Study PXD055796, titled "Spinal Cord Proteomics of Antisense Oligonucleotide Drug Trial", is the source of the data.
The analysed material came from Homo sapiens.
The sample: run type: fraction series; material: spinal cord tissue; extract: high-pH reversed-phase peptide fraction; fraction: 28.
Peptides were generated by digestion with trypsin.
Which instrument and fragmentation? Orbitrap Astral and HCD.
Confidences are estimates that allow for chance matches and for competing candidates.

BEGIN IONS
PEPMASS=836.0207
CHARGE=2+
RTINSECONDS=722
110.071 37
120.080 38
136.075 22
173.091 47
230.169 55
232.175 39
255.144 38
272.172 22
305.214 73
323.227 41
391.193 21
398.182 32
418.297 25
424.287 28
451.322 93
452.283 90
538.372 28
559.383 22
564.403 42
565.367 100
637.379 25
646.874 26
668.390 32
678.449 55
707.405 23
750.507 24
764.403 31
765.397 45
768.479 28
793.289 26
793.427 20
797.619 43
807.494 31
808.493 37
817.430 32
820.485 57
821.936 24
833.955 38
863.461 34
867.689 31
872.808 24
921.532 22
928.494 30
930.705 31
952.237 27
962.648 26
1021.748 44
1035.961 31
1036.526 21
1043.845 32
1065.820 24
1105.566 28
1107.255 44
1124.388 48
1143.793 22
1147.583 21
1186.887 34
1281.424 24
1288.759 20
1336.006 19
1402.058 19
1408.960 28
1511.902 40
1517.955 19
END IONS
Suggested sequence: [TMTpro]-FLLENSVLK[TMTpro]
Probability correct: 99%
Modified residues: a TMTpro tag on the N-terminus and a TMTpro tag on K9
Molecular formula: C66[13C]14H133N13[15N]4O20
Share of listed intensity explained: 27%
From protein: Geranylgeranyl transferase type-2 subunit alpha (RABGGTA, Q92696)
Residues: 429-437
Species: Homo sapiens
Residues whose order the peaks leave open: S6-V7
Ion assignments:
120.080 Imm-F
305.214 whole tag
424.287 a1
451.322 y1
452.283 b1
564.403 y2
565.367 b2
678.449 b3
750.507 y4
807.494 b4
921.532 b5